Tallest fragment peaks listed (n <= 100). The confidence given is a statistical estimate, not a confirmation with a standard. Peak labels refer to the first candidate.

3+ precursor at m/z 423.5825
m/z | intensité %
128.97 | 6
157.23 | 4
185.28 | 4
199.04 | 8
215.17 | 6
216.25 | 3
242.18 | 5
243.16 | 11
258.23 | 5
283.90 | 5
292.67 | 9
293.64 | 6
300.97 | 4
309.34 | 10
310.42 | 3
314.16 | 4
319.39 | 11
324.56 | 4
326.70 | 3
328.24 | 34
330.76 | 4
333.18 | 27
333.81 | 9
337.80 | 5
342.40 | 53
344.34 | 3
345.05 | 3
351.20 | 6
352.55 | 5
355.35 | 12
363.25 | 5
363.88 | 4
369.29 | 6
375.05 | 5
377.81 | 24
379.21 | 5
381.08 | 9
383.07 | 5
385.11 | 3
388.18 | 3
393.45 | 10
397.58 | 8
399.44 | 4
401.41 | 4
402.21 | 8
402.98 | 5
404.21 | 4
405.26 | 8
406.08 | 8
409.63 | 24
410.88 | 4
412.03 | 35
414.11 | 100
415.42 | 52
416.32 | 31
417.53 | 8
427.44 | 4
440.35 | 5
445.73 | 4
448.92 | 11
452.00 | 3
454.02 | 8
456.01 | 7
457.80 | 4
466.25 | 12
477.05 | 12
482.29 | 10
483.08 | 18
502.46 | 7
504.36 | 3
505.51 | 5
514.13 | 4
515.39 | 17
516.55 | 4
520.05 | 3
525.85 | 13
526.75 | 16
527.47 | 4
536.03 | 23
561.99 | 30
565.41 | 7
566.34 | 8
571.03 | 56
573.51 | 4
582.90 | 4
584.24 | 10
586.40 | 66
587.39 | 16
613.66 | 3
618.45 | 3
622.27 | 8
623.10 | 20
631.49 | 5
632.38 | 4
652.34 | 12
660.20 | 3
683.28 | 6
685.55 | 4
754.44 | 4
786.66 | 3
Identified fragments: no assignments
Proposed sequence: unknown

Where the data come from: Source organism: Mus musculus. Recorded for this sample: strain: 4T1; material: extracellular vesicles; treatment: vehicle (cremophor); time: 72 h; medium: EV-depleted medium with 5% FBS. Source instrument: LTQ Orbitrap Elite. Low-resolution MS/MS; allow 0.5 m/z on fragment masses.